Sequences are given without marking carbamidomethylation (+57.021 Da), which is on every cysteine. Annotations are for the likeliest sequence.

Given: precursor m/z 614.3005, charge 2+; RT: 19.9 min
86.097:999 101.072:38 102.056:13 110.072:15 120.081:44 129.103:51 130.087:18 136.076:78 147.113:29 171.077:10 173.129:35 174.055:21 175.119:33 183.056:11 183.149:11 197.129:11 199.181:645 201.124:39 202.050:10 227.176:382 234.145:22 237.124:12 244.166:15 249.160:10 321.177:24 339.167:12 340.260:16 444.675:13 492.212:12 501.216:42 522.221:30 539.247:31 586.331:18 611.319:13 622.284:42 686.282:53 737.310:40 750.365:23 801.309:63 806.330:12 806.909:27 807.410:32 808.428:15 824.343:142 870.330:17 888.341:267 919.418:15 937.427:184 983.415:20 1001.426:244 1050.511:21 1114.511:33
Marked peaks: Imm-L/I at 86.097 | a2 at 199.181 | b2 at 227.176 | y7 at 888.341 | y8 at 1001.426 | y8-CH4SO at 937.427 | y7-CH4SO at 824.343 | y6 at 801.309 | y5 at 686.282 | y1-H2O at 129.103 | y8++ at 501.216 | y5-CH4SO at 622.284 | y6-CH4SO at 737.310 | internal LS at 201.124 | internal LS-CO at 173.129 | y9 at 1114.511 | y4 at 539.247 | y4-NH3 at 522.221 | y1 at 147.113 | y3 at 321.177 | y2 at 234.145 | y9-CH4SO at 1050.511 | y8-H2O at 983.415 | y1-NH3 at 130.087 | y7-H2O at 870.330 | b3 at 340.260 | y7++ at 444.675 | y8-H2O++ at 492.212
Hits:
1) LLLSDM(+15.99)W(+31.99)SSK	0.90
PTMs: oxidation on M6 and dioxidation on W7
Formula: C53H86N12O19S
Calculated mass: 1226.5853 Da
Matched intensity: 88%
Backbone bonds with an ion: 9 of 9
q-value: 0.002
Precursor neutral mass: 1226.586 Da
Residues the ladder does not order: none

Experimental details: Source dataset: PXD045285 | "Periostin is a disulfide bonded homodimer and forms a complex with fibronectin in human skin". Derived from Homo sapiens. The study characterises the protein periostin in human skin and in dermal and pulmonary fibroblasts in vitro. It asks whether periostin forms disulfide-bonded complexes. Gel bands from non-reduced gels were digested and analysed by LC-MS/MS, showing a periostin homodimer and a periostin–fibronectin complex. The sample: material: skin; fraction: lower gel band. The peptides come from proteins digested with trypsin. Data were collected with HCD fragmentation on Orbitrap Eclipse.